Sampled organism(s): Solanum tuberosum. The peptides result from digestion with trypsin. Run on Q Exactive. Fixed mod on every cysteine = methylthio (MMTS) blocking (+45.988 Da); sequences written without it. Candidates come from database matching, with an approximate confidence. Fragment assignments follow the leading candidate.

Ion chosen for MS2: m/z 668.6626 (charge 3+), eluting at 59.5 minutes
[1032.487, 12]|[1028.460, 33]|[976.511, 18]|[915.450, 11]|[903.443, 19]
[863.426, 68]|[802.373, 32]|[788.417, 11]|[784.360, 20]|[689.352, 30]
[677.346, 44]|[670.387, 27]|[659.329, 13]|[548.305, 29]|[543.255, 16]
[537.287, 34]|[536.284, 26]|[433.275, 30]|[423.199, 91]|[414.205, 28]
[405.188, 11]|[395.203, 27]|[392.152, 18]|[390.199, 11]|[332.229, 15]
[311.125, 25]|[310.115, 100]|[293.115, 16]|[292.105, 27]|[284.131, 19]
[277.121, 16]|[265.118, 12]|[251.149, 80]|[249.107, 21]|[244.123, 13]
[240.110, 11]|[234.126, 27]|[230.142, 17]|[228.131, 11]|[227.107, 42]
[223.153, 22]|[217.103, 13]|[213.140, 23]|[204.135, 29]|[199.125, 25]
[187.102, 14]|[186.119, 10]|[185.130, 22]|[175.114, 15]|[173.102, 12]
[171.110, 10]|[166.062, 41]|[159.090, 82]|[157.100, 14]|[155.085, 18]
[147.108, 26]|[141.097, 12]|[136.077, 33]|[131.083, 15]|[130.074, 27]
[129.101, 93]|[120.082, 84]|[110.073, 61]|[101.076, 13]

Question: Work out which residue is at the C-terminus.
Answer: K, lysine.

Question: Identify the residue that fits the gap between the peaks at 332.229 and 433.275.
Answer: It works out to 101.046, which fits threonine (T) (residue mass 101.048).

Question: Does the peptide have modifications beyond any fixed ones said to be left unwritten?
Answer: Negative.

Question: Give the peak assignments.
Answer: 110.073 imm H | 129.101 y1-H2O | 136.077 imm Y | 159.090 imm W | 204.135 y2 | 223.153 a2 | 251.149 b2 | 332.229 y3 | 433.275 y4 | 543.255 b4 | 548.305 y5 | 659.329 y6-H2O | 677.346 y6 | 784.360 b7-H2O | 802.373 b7 | 863.426 y7 | 976.511 y8 | 1028.460 b9

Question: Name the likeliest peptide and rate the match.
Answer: IHYETTGPEIWEDTKGK
Est. probability: 99%

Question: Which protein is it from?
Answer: Cysteine synthase, chloroplastic/chromoplastic (O81155), residues 220 to 236 (other genes whose proteins hold it: 3).

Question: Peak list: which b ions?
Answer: b2, b4, b7 and b9.

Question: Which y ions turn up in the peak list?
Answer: y2, y3, y4, y5, y6, y7 and y8.